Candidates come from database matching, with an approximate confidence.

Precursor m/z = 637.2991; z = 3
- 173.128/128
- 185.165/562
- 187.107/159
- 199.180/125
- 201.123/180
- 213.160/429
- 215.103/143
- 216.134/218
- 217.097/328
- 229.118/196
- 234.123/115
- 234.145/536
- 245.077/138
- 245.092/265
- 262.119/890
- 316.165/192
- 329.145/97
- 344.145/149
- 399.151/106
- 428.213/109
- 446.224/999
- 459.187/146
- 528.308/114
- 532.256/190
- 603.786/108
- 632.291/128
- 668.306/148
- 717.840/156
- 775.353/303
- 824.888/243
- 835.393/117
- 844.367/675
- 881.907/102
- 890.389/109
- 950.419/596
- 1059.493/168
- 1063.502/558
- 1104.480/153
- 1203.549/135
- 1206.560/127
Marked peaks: y2 = 234.15; y4 = 446.22; y6 = 632.29; y8 = 844.37; y10 = 1059.49; y11 = 1206.56; y11²⁺ = 603.79; y12²⁺ = 668.31; y13²⁺ = 717.84; y14²⁺ = 775.35; y15²⁺ = 824.89; y16²⁺ = 881.91; b2 = 262.12; y2-H2O = 216.13; y4-H2O = 428.21; y4-NH3²⁺ = 215.10; b2-NH3 = 245.09; b4-NH3 = 459.19; a2 = 234.12; int. VE-CO = 201.12; int. VE = 229.12; int. NVD = 329.15; int. DVE = 344.15; int. PDAD = 399.15
Proposed peptide: FNVDVEFSKPDADPDSK [confident, 99%]
Molecular formula: C84H124N20O31
Explained intensity: 61%
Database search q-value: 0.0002
Neutral mass: 1908.875 Da
Order not shown by the fragments: S8-K9, P10-D11, A12-D13, P14-D15, S16-K17

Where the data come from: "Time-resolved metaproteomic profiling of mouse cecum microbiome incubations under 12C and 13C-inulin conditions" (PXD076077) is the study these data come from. Digestion of the proteins employed trypsin. Instrument: Orbitrap Fusion, HCD.